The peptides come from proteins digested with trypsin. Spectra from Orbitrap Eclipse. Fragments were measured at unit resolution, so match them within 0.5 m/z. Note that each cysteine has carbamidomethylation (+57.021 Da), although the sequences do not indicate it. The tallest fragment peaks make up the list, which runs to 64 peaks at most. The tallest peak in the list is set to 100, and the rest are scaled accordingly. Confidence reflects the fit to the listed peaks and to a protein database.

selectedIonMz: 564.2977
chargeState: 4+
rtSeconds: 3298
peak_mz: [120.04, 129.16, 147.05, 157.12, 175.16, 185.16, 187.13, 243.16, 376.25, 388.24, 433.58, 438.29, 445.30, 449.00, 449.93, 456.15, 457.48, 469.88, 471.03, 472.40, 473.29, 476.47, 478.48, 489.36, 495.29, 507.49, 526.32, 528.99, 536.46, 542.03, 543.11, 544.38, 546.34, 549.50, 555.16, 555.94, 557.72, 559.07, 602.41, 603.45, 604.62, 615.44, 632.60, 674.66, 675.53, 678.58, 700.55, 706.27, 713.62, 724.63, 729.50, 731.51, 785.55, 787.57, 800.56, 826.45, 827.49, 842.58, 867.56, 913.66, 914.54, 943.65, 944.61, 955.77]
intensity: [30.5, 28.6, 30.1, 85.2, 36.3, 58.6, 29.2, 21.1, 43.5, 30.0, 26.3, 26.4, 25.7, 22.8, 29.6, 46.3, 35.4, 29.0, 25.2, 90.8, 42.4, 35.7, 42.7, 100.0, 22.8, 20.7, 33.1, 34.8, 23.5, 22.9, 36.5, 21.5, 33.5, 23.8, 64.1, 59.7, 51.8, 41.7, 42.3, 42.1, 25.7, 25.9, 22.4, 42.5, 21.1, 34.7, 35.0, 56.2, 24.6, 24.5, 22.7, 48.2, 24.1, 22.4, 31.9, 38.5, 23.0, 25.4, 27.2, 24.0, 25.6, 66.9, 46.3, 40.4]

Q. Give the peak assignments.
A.
175.16,y1
376.25,y3
489.36,y4
602.41,y5
731.51,y6
955.77,y19++
478.48,b10++
706.27,b15++
157.12,y1-H2O
867.56,b9-NH3
445.30,a4

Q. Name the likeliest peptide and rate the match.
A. KSEKDGAPAAPGVSDIELISNR (confidence 99%)

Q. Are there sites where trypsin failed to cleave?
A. 2 found, after K1 and K4.

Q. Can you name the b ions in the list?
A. b10 and b15.